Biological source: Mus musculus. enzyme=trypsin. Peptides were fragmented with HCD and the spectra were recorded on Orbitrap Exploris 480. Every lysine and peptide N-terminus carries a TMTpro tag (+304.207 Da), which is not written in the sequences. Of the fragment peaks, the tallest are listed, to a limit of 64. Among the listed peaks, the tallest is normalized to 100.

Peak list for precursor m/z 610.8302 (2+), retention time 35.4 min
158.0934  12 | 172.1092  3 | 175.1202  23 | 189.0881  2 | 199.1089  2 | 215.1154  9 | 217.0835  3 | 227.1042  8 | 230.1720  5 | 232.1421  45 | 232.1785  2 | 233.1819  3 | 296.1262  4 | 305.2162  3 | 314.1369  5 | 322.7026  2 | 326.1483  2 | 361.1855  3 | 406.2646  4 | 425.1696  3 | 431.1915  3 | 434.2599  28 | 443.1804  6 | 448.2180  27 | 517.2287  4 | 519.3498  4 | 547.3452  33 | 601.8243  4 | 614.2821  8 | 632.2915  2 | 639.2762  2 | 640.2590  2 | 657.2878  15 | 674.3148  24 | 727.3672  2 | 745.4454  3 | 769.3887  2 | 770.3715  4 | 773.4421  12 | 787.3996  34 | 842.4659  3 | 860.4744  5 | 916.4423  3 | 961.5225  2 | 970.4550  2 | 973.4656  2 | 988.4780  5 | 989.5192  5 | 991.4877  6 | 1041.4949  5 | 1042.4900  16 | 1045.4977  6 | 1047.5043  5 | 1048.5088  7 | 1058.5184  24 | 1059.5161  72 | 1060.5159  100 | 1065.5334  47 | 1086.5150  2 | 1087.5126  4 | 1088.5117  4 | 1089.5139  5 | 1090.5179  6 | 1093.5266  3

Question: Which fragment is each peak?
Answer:
| m/z | ion |
|---|---|
| 158.0934 | y1-NH3 |
| 175.1202 | y1 |
| 189.0881 | int(ES-CO) |
| 199.1089 | int(PE-CO) |
| 215.1154 | y2-NH3 |
| 217.0835 | int(ES) |
| 227.1042 | int(PE) |
| 232.1421 | y2 |
| 296.1262 | int(PES-H2O) |
| 305.2162 | tag ion |
| 314.1369 | int(PES) |
| 361.1855 | y3 |
| 406.2646 | a1 |
| 431.1915 | y4-NH3 |
| 434.2599 | b1 |
| 443.1804 | int(PESE) |
| 448.2180 | y4 |
| 519.3498 | a2 |
| 547.3452 | b2 |
| 601.8243 | precursor-H2O^2+ |
| 657.2878 | y6-NH3 |
| 674.3148 | y6 |
| 745.4454 | a4 |
| 769.3887 | y7-H2O |
| 770.3715 | y7-NH3 |
| 773.4421 | b4 |
| 787.3996 | y7 |
| 842.4659 | b5-H2O |
| 860.4744 | b5 |
| 961.5225 | a6 |
| 989.5192 | b6 |

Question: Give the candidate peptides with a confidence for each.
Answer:
- ELPESEGR [very high, 99%]

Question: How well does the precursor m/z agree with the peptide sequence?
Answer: Against the calculated m/z of 610.8257, the error is +7.3 ppm.